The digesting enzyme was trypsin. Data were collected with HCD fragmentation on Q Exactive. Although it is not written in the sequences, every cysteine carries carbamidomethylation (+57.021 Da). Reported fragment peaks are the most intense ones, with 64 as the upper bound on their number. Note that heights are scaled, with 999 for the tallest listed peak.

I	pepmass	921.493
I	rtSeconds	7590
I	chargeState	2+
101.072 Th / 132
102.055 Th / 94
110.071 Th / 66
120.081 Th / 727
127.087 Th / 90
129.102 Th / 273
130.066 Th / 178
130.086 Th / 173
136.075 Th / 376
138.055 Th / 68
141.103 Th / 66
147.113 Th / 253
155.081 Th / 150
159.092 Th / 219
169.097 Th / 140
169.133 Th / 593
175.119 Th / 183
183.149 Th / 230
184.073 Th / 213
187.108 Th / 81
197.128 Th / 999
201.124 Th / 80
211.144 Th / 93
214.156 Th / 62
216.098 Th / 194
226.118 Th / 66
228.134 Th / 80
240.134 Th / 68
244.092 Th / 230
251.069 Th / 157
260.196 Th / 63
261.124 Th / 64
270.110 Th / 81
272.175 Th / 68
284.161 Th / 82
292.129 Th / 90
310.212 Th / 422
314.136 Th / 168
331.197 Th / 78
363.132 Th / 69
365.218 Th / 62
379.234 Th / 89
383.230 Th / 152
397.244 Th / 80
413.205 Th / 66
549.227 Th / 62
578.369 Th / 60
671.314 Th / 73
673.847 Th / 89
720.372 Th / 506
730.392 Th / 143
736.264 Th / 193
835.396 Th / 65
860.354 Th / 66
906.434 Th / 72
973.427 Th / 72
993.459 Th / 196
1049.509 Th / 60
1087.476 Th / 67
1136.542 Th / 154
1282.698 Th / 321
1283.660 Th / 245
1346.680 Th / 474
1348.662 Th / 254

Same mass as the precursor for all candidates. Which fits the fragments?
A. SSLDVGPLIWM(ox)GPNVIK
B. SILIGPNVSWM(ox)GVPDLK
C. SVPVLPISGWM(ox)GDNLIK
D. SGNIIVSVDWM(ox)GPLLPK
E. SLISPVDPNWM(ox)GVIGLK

SVPVLPISGWM(ox)GDNLIK, labeled C. Ion types: b and y; matched: 2 for A, 3 for B, 10 for C, 1 for D and 3 for E.

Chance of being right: 99%
Annotated peaks: y(12) 1346.680, y(1)-18 129.102, y(1) 147.113, immonium W 159.092, y(1)-17 130.086, y(10) 1136.542, b(4) 383.230, y(13)(2+) 730.392, b(2)-18 169.097, y(12)(2+) 673.847, b(3) 284.161, b(2) 187.108, y(2) 260.196, b(4)-18 365.218, y(9) 1049.509